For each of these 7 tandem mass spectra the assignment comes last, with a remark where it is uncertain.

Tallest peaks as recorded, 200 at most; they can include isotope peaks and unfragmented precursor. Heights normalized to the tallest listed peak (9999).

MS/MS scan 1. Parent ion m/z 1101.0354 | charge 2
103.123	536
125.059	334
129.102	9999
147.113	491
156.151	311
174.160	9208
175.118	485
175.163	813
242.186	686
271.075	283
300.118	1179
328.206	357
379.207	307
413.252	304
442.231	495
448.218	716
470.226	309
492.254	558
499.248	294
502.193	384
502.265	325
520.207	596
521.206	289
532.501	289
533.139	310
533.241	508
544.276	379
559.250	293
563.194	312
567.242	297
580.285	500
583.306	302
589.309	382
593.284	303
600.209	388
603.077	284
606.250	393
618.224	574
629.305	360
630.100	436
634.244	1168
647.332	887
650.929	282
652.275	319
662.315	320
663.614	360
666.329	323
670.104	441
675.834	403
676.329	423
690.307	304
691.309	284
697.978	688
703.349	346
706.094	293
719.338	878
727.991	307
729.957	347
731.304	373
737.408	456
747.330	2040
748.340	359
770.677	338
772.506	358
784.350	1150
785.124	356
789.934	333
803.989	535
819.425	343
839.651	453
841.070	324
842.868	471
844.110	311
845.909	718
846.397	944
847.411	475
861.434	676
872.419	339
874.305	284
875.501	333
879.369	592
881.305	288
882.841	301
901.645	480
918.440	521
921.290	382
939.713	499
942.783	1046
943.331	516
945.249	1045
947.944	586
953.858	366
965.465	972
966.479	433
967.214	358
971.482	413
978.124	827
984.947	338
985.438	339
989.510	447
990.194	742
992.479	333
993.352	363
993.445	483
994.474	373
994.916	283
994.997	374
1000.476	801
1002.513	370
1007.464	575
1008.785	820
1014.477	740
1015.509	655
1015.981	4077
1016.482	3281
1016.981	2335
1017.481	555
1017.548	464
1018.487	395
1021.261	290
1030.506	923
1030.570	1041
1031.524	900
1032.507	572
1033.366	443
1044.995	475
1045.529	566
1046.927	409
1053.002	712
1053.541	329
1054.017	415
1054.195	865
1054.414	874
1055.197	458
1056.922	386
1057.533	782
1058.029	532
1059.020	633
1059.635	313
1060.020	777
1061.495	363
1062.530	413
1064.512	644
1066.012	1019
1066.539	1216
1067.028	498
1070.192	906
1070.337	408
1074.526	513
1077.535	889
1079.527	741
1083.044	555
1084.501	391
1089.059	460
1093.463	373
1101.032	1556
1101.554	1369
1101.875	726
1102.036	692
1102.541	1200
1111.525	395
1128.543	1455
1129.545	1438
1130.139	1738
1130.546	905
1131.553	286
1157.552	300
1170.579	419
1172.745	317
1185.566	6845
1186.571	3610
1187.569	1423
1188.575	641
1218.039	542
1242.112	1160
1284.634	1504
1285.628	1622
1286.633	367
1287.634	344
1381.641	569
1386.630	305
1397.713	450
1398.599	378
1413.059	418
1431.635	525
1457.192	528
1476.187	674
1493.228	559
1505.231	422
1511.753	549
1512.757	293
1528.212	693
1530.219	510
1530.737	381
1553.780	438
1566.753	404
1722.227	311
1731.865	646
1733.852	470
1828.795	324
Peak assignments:
175.118: y1 +R
379.207: y3 +GF
492.254: y4 +P(+15.99)
589.309: y5 +P
918.440: y9
1128.543: y11 +PP(+15.99)
1185.566: y12 +G
593.284: y12^2
1284.634: y13 +V
1397.713: y14 +I
1511.753: y15 +N
1731.865: y17 +GY
1015.981: y20^2 +P(+15.99)GE
470.226: b5
690.307: b7 +GY
1170.579: b12
629.305: y6-NH3
1014.477: y10-NH3
1111.525: y11-NH3
1007.464: y20-NH3^2
442.231: a5
662.315: a7
1101.032: prec^2
300.118: int. P(+15.99)GE
448.218: int. GYNI
520.207: int. P(+15.99)GEGY
634.244: int. P(+15.99)GEGYN
521.206: int. P(+15.99)GEGY isotope
1016.482: y20^2 isotope
1016.981: y20^2 2nd isotope
1017.481: y20^2 3rd isotope
1129.545: y11 isotope
1130.546: y11 2nd isotope
1131.553: y11 3rd isotope
1186.571: y12 isotope
1187.569: y12 2nd isotope
1188.575: y12 3rd isotope
1285.628: y13 isotope
1286.633: y13 2nd isotope
1287.634: y13 3rd isotope
1512.757: y15 isotope
Assignment: GLP(+15.99)GEGYNIVGPP(+15.99)GSQGPP(+15.99)GFR [65%]; or GLP(+15.99)GEGYNIVGP(+15.99)PGSQGPP(+15.99)GFR [10%]

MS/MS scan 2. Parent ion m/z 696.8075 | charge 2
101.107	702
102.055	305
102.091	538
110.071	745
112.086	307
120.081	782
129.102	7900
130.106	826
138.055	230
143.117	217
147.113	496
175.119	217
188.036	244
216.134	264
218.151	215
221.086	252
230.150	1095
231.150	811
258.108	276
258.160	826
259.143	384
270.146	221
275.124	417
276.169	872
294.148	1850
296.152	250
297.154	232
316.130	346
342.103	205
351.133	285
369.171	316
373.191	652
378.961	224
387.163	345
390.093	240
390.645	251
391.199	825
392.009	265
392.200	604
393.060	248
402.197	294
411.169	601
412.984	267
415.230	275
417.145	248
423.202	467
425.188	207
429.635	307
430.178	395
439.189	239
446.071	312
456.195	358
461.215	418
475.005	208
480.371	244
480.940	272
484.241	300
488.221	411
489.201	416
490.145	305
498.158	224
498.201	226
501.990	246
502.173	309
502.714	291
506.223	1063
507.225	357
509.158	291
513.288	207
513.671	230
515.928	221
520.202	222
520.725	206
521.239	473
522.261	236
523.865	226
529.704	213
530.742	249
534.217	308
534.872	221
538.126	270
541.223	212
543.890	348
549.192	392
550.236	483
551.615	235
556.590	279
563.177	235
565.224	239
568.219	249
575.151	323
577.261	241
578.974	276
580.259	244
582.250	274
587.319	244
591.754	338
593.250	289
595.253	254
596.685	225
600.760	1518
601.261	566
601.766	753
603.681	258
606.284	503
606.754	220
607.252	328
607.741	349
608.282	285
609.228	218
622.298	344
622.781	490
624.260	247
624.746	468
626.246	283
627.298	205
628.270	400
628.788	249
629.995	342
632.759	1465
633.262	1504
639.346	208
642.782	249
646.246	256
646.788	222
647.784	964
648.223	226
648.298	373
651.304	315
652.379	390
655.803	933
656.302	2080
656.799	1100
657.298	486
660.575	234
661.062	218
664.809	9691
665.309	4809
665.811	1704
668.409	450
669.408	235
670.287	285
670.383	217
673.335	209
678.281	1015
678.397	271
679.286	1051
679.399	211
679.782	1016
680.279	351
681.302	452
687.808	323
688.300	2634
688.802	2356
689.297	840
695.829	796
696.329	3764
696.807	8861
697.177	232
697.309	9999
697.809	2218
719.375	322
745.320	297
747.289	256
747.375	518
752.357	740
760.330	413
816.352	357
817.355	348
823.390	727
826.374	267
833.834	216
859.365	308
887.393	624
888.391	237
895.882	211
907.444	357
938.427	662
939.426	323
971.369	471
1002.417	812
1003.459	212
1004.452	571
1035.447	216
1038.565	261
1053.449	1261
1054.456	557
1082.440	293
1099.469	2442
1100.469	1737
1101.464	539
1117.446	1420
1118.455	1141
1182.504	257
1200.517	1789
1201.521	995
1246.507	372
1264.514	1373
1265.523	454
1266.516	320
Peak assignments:
147.113: y1 +K
294.148: y2 +M(+15.99)
646.246: y5 +QSD(+21.98)
745.320: y6 +V
816.352: y7 +A
887.393: y8 +A
1002.417: y9 +D
1117.446: y10 +D
1264.514: y11 +F
632.759: y11^2
276.169: b2 +KF
391.199: b3 +D
506.223: b4 +D
577.261: b5 +A
648.298: b6 +A
747.375: b7 +V
1099.469: b10 +QSD(+21.98)
550.236: b10^2
1246.507: b11 +M(+15.99)
129.102: y1-H2O
230.150: y2-CH4SO
582.250: y5-CH4SO
752.357: y7-CH4SO
823.390: y8-CH4SO
1053.449: y10-CH4SO
1200.517: y11-CH4SO
600.760: y11-CH4SO^2
258.160: b2-H2O
259.143: b2-NH3
373.191: b3-H2O
488.221: b4-H2O
489.201: b4-NH3
1082.440: b10-NH3
1182.504: b11-CH4SO
101.107: a1
719.375: a7
664.809: prec-CH4SO^2
687.808: prec-H2O^2
688.300: prec-NH3^2
696.807: prec^2
258.108: int. DAA
120.081: imm F
130.106: y1-H2O isotope
507.225: b4 isotope
601.261: y11-CH4SO^2 isotope
601.766: y11-CH4SO^2 2nd isotope
633.262: y11^2 isotope
665.309: prec-CH4SO^2 isotope
665.811: prec-CH4SO^2 2nd isotope
688.802: prec-NH3^2 isotope
689.297: prec-NH3^2 2nd isotope
697.309: prec^2 isotope
697.809: prec^2 2nd isotope
817.355: y7 isotope
888.391: y8 isotope
1054.456: y10-CH4SO isotope
1100.469: b10 isotope
1101.464: b10 2nd isotope
1118.455: y10 isotope
1201.521: y11-CH4SO isotope
1265.523: y11 isotope
1266.516: y11 2nd isotope
Assignment: KFDDAAVQSDM(+15.99)K plus a sodium ion in place of a proton (+21.982 Da), site not determined [90%]

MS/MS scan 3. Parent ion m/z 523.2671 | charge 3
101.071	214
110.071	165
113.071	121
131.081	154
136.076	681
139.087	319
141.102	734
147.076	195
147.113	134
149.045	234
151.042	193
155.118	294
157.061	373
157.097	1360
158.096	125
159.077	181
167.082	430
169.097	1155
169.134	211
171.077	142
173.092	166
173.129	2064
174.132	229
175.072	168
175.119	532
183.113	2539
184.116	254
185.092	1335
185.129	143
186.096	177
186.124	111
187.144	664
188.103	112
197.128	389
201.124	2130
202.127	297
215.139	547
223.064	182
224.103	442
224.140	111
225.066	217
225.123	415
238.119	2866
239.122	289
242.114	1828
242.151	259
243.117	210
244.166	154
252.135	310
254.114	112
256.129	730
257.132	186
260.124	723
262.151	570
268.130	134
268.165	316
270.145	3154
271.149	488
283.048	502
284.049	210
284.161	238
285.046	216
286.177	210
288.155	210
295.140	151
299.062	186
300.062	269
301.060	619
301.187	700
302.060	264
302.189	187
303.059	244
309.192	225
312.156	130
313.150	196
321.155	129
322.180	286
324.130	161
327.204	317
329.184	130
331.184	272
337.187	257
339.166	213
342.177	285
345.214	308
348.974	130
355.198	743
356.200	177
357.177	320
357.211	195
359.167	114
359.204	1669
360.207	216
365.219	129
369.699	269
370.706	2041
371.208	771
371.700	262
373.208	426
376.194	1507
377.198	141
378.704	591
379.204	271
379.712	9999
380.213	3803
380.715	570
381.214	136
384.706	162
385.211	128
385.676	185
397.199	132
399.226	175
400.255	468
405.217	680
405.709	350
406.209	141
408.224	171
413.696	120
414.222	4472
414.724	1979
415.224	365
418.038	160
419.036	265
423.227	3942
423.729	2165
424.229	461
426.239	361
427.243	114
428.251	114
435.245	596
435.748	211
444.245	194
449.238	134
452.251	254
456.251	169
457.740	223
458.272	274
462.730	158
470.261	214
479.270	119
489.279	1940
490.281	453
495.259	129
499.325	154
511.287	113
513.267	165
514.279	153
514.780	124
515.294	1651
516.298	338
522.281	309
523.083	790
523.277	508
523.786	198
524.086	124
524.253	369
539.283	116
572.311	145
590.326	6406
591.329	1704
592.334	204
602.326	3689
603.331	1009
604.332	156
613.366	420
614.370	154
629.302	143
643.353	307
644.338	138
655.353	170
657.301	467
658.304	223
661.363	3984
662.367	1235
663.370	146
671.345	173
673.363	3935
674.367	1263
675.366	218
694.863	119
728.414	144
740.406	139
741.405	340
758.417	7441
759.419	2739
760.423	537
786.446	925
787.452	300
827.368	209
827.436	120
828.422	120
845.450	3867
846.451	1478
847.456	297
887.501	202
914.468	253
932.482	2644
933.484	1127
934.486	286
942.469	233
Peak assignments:
147.113: y1 +K
244.166: y2 +P
301.187: y3 +G
400.255: y4 +V
499.325: y5 +V
613.366: y6 +N
456.251: y9^2 +P(+15.99)GQ
657.301: b6
385.676: b7^2 +P(+15.99)
827.368: b8 +G
284.161: y3-NH3
629.302: a6
101.071: imm Q
110.071: imm H
136.076: imm Y
302.189: y3 isotope
614.370: y6 isotope
658.304: b6 isotope
Assignment: YGLHGEP(+15.99)GQNVVGPK [40%]

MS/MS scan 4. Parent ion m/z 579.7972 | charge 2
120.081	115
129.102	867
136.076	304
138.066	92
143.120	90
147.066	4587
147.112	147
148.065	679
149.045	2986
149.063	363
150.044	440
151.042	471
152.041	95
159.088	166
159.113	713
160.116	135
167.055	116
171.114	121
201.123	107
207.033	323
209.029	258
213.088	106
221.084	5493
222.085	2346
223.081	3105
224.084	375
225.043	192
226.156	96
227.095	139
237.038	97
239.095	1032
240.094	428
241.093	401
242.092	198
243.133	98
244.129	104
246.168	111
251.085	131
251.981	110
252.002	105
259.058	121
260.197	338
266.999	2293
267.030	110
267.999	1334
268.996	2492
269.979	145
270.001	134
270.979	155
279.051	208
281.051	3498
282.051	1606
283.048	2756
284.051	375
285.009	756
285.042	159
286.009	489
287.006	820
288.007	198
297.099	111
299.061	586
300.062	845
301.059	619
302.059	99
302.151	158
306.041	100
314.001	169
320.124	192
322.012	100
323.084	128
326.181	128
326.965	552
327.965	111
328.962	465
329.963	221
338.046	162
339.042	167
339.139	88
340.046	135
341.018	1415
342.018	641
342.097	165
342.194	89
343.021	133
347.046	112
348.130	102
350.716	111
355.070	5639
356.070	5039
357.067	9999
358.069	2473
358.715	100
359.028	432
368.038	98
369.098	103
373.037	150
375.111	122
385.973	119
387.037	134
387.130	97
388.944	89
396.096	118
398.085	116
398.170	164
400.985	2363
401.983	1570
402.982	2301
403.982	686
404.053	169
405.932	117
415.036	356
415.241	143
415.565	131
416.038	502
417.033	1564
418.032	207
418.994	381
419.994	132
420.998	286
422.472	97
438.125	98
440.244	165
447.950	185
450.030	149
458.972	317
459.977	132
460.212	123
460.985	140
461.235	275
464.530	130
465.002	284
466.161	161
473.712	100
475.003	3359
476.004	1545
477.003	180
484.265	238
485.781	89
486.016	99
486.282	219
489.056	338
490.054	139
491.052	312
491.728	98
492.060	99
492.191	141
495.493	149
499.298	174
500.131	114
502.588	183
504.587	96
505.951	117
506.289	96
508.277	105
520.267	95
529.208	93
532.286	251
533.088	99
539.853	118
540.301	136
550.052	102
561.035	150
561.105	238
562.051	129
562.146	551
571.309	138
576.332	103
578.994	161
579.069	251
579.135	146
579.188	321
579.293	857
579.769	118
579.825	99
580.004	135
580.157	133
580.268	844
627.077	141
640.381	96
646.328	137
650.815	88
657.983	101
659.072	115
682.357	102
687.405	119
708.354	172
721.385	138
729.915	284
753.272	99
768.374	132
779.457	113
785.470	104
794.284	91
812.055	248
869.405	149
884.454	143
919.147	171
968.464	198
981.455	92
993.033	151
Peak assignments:
147.112: y1 +K
461.235: y4 +AQD
721.385: y6 +FL
884.454: y7 +Y
129.102: y1-H2O
244.129: y2-H2O
159.113: a2
579.293: prec^2
120.081: imm F
136.076: imm Y
160.116: a2 isotope
Assignment: SVSYFLAQDK selected as M+1 [35%]

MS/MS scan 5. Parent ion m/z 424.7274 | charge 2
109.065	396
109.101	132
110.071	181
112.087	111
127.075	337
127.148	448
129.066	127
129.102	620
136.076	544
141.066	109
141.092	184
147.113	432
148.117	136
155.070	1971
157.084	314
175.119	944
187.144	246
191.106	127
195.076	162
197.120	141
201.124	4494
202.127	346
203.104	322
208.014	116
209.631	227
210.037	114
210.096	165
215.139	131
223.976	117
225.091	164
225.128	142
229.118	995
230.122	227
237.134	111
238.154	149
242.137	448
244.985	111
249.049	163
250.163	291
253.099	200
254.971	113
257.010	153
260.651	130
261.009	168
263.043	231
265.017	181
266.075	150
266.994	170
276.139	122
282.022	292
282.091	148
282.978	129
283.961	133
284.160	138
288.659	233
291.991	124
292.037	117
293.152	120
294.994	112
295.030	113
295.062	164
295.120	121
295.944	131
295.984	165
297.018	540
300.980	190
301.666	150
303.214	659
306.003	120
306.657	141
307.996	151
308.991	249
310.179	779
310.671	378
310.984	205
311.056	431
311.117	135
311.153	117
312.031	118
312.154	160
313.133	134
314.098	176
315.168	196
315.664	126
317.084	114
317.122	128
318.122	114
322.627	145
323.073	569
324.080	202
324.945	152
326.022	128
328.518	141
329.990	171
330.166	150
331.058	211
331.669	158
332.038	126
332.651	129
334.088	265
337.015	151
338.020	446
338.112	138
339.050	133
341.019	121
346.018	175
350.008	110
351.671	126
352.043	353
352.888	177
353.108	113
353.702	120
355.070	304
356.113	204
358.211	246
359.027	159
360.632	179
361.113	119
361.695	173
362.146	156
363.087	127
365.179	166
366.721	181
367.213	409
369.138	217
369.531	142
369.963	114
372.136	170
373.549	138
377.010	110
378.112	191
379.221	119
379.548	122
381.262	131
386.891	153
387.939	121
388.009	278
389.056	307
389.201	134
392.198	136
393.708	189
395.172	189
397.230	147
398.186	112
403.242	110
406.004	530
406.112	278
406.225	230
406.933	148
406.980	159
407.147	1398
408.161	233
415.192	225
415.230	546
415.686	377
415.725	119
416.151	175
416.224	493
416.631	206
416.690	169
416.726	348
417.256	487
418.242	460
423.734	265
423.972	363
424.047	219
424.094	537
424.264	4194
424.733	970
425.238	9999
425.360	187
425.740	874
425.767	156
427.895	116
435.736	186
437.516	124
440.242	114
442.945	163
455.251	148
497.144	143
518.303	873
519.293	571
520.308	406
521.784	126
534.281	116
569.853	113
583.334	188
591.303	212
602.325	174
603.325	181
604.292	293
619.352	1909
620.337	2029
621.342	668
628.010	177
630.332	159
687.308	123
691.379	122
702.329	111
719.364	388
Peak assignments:
175.119: y1 +R
303.214: y2 +K
418.242: y3 +N(+0.98)
519.293: y4 +T
620.337: y5 +T
310.671: y5^2
367.213: y6^2 +L
229.118: b2 +DL
330.166: b3 +T
602.325: y5-H2O
301.666: y5-H2O^2
358.211: y6-H2O^2
312.154: b3-H2O
201.124: a2
415.725: prec-H2O^2
112.087: imm R-NH3
202.127: a2 isotope
230.122: b2 isotope
621.342: y5 isotope
Assignment: DLTTN(+0.98)KR [95%]

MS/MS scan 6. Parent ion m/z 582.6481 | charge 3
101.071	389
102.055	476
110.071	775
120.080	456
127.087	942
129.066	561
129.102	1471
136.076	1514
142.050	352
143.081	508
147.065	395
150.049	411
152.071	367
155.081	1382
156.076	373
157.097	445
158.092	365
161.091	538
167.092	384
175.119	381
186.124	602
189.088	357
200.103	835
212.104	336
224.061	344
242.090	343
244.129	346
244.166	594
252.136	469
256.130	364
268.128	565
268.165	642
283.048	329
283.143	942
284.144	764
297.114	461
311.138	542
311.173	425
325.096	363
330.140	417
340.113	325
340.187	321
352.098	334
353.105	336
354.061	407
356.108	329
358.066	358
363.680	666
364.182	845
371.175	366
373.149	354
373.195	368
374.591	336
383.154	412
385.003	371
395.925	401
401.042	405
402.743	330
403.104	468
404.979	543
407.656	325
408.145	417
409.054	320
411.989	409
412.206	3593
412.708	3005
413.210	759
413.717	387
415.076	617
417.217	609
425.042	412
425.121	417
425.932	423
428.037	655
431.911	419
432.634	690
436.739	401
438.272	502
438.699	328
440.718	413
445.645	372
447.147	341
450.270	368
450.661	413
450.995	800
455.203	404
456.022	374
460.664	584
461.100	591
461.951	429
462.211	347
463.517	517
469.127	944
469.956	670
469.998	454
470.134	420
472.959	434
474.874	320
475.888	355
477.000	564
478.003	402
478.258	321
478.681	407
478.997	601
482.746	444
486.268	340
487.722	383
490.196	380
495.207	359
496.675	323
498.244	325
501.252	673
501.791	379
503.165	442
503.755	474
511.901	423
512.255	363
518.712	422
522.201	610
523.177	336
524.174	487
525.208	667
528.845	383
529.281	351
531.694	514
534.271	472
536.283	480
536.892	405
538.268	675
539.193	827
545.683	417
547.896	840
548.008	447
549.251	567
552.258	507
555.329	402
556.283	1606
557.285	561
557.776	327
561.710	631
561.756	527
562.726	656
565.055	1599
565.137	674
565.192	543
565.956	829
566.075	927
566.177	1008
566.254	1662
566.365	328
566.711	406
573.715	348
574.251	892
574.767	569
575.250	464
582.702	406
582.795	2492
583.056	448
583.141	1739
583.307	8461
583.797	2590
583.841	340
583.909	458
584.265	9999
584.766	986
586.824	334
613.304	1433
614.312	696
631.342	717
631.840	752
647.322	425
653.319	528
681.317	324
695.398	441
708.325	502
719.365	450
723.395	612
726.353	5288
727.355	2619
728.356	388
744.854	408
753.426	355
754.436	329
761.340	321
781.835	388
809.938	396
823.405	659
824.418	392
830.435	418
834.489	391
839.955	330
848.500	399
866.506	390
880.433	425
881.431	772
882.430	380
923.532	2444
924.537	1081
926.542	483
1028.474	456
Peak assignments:
175.119: y1 +R
556.283: y6
613.304: y7 +G
726.353: y8 +P(+15.99)
363.680: y8^2
823.405: y9 +P
412.206: y9^2
880.433: y10 +G
440.718: y10^2
723.395: y16^2
129.066: b2 +AG
200.103: b3 +A
486.268: b6 +TGK
753.426: b9 +PGL
866.506: b10 +L
923.532: b11 +G
158.092: y1-NH3
283.143: b4-H2O
848.500: b10-H2O
501.791: b12-H2O^2
586.824: b14-H2O^2
101.071: a2
268.128: int. GPP(+15.99)
268.165: int. PGL
438.272: int. PGLLG
412.708: y9^2 isotope
413.210: y9^2 2nd isotope
557.285: y6 isotope
614.312: y7 isotope
727.355: y8 isotope
728.356: y8 2nd isotope
924.537: b11 isotope
Assignment: AGATGKPGLLGPP(+15.99)GPP(+15.99)GGGR [35%]

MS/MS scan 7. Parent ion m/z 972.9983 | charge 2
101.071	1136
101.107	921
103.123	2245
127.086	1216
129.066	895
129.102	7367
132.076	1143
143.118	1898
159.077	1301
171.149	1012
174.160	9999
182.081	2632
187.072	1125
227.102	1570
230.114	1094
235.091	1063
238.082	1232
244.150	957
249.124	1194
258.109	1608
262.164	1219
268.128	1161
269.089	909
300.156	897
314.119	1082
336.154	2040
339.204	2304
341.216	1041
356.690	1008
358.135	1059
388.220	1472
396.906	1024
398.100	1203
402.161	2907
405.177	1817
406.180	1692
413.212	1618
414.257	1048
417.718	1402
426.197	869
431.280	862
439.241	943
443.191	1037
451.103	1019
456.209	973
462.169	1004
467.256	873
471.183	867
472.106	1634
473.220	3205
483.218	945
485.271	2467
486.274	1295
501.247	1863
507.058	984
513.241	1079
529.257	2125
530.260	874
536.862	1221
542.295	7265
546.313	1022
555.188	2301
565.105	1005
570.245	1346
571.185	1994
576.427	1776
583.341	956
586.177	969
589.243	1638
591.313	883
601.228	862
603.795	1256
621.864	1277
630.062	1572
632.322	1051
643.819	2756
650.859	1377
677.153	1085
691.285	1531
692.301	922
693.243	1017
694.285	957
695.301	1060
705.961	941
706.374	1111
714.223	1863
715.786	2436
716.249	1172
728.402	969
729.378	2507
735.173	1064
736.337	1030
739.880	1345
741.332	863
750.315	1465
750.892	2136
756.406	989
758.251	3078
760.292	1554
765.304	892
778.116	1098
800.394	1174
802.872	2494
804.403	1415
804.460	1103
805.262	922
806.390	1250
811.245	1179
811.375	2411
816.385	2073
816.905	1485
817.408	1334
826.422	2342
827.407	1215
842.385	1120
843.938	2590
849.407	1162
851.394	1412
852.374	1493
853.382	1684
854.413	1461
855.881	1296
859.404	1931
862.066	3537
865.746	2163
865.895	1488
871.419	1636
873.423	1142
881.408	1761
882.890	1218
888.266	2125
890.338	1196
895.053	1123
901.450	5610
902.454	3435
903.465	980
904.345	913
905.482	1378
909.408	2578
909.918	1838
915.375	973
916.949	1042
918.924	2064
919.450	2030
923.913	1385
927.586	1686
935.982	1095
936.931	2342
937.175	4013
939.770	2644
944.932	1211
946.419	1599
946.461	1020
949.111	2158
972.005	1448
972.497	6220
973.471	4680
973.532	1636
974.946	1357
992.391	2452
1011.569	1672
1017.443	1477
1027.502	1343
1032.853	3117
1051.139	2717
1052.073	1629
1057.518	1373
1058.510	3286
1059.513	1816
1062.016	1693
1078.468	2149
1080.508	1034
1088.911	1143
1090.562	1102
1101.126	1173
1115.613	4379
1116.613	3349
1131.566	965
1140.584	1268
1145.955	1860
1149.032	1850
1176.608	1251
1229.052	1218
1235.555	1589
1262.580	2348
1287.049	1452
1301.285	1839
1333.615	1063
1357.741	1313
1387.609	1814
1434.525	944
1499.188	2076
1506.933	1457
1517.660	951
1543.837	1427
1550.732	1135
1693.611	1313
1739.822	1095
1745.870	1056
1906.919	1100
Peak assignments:
388.220: y4
485.271: y5 +P
542.295: y6 +G
1115.613: y11
1357.741: y13 +EL
1543.837: y15 +VS
402.161: b5
129.102: y1-H2O
935.982: y19-NH3^2
483.218: b6-H2O
101.107: imm K
486.274: y5 isotope
1116.613: y11 isotope
Assignment: GDTGAVSELPYSLIGPP(+15.99)GAK [30%]

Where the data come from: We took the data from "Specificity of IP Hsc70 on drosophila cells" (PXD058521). Sample species: Drosophila melanogaster. The study checks the specificity of a polyclonal anti-Hsc70-4 antibody in Drosophila S2 cells. Proteins were immunoprecipitated with anti-Hsc70-4 or a control IgG from S2naive cells, which do not take up dsRNA, and from S2Xpress cells, which were adapted to protein-free medium and do take it up. Co-precipitated proteins were identified by LC-MS/MS. Experimental condition: material: cells. Digestion: trypsin. These are HCD spectra acquired on Q Exactive HF.